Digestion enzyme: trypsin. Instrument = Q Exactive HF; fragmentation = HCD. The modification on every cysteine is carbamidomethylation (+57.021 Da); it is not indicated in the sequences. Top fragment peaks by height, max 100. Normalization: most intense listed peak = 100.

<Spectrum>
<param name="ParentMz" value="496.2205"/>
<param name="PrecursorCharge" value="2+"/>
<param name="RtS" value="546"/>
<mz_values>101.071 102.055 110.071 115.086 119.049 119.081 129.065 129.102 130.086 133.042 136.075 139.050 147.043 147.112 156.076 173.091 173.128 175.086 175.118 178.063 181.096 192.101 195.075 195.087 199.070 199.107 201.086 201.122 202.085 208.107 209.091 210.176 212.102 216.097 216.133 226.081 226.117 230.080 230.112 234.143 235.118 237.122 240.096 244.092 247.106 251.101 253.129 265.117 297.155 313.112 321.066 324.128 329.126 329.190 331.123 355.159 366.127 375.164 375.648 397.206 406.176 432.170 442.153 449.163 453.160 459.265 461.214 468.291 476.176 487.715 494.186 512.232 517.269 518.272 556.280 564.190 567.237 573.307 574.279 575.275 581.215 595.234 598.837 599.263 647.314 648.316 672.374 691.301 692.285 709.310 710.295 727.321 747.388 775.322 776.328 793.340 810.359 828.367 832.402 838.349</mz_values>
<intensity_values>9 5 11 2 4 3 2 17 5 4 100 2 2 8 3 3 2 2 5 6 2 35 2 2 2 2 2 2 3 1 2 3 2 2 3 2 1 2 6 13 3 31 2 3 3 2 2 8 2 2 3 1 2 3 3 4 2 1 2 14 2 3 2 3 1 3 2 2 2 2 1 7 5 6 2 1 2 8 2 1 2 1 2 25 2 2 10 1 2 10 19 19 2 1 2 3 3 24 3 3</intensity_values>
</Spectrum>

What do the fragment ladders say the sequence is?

Precursor neutral mass is 990.426 Da (m/z 496.2205, charge state 2+).

With water plus a proton (19.018) as the starting point, the y ladder from the C-terminus reads:
y1 147.112: +128.094 = K
y2 234.143: +87.031 = S
y3 397.206: +163.063 = Y
y4 512.232: +115.026 = D
y5 599.263: +87.031 = S
y6 727.321: +128.058 = Q
y7 828.367: +101.046 = T
Mass difference, last y ion to MH+: 163.07 = Y

b ladder (N-terminus first), start = proton (1.007):
b2 265.117: +264.110 = a gap that could be T + Y
b? 595.234: +330.117 = residues left unassigned
Gap from the last b ion to MH+ - H2O: 378.19 = residues left unassigned

Match: YTQSDYSK, calculated mass 990.429 Da.

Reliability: 99%
Fragment assignments: y1 147.112; y2 234.143; y3 397.206; y4 512.232; y5 599.263; y6 727.321; y7 828.367; b2 265.117; b5 595.234; y1-H2O 129.102; y1-NH3 130.086; y2-H2O 216.133; y6-H2O 709.310; y6-NH3 710.295; y6-H2O++ 355.159; y7-H2O 810.359; y7-NH3++ 406.176; b2-H2O 247.106; b3-H2O 375.164; a2 237.122; a5 567.237; internal TQ-H2O 212.102; internal QS 216.097; internal TQ 230.112; internal YS 251.101; internal QSD-H2O 313.112; internal QSD 331.123; internal SDY 366.127; internal TQSD 432.170; internal SDYS 453.160; internal QSDY 494.186; imm. Q 101.071; imm. Y 136.075